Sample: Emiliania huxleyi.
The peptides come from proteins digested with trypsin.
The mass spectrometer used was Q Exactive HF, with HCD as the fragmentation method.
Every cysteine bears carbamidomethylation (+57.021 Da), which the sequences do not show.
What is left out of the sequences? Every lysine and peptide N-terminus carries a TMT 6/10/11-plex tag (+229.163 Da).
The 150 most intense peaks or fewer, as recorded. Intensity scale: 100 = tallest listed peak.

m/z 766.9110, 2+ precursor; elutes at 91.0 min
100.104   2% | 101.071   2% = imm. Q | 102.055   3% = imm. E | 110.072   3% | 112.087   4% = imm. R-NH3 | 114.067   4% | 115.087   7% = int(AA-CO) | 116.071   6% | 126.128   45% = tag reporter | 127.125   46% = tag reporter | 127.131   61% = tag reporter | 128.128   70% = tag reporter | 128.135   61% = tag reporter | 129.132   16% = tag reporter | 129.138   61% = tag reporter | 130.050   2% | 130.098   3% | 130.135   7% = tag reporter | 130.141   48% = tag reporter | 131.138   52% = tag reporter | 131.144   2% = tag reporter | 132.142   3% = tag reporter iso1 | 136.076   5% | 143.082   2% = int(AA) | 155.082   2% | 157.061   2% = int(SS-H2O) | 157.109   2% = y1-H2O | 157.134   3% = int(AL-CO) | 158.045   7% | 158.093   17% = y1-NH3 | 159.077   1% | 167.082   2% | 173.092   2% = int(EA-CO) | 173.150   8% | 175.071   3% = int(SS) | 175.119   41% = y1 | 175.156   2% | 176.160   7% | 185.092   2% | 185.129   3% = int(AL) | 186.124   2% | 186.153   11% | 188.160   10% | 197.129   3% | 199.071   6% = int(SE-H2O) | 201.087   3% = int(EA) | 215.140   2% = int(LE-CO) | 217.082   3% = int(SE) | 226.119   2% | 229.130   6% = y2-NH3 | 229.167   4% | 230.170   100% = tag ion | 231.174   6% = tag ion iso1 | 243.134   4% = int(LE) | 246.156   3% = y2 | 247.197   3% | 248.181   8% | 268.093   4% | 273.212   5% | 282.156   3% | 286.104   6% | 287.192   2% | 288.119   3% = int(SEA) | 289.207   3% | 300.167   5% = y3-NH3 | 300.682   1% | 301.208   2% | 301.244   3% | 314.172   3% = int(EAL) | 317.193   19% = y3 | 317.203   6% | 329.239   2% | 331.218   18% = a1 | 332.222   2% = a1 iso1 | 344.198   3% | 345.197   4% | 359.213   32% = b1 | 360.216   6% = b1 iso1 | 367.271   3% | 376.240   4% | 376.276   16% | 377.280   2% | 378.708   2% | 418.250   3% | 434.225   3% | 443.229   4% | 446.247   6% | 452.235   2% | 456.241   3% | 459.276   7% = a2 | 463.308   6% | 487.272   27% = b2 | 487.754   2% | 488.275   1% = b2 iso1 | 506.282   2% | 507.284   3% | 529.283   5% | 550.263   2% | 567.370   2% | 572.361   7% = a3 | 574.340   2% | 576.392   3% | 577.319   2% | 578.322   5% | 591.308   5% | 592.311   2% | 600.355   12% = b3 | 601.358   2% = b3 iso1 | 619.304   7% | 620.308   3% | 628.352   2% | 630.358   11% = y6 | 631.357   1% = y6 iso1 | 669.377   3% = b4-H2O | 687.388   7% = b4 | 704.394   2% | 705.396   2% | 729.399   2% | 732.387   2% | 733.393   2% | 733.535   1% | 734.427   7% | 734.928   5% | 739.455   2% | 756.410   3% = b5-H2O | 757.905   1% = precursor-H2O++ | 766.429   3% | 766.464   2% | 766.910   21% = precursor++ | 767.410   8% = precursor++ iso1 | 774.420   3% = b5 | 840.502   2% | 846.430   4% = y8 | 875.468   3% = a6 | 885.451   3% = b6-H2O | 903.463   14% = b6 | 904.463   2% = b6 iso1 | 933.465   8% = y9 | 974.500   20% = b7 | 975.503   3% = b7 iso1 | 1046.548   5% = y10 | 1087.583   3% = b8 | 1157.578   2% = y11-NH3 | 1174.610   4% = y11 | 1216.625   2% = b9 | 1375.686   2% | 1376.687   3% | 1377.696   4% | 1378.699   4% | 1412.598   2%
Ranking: {"EQLSSEALEAAR": "confident, 99%"}
PTMs: only the fixed ones | Molecular formula: C61[13C]4H110N17[15N]O24 | Calculated mass: 1531.8045 Da | Explained intensity: 77% | Backbone bonds with an ion: 11 of 11